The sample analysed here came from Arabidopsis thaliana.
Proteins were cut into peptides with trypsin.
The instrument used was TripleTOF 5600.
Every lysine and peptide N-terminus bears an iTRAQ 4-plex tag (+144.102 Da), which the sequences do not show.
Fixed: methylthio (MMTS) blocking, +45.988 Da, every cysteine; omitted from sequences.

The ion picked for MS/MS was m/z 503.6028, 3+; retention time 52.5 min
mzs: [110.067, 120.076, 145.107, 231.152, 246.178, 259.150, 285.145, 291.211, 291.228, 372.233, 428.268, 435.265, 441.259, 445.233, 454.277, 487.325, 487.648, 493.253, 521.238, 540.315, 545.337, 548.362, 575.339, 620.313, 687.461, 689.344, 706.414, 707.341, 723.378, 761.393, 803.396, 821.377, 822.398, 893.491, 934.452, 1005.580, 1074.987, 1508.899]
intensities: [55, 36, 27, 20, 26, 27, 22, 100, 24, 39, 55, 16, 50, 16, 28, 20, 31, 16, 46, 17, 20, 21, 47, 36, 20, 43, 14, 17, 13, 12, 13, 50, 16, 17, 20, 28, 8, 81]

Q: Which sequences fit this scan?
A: NLCVSNIFHK - 99%

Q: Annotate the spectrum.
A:
ion	m/z
whole tag	145.107
a1	231.152
b1	259.150
y1	291.211
b2	372.233
y2	428.268
b3	521.238
y3	575.339
b4	620.313
b5	707.341
b6	821.377
b7	934.452